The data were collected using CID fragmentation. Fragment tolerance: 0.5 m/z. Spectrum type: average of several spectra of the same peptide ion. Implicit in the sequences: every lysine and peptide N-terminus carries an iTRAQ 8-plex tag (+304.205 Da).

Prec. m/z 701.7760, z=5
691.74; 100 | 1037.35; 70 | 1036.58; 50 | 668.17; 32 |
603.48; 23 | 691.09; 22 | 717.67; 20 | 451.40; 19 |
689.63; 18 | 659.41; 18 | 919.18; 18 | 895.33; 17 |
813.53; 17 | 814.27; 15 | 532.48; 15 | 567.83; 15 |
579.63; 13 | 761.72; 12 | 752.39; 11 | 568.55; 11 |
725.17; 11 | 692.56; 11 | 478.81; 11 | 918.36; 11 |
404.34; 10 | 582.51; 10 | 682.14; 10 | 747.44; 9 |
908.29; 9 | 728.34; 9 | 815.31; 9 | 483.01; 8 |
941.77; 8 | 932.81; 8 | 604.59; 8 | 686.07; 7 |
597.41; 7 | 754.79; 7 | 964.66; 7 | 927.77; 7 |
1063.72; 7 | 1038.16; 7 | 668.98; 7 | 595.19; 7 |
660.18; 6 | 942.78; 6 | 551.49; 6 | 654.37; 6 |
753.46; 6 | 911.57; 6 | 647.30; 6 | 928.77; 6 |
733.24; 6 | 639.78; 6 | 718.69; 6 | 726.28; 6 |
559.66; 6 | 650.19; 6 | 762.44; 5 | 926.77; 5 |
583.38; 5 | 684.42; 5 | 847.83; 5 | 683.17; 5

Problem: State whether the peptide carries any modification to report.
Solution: No.

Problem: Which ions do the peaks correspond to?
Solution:
y1 +K: 451.40
y3 +LQ: 692.56
y11++: 813.53
y12++ +Y: 895.33
y14++ +PW: 1036.58
b1 +V: 404.34
b2 +F: 551.49
b4 +SN: 752.39
b6 +PD: 964.66
b7 +V: 1063.72
b7++: 532.48
b10++ +AAE: 668.17
b4 isotope: 753.46

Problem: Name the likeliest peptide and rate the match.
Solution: VFSNPDVAAEVPWYGIEQEYTLLQK (confidence 0.99)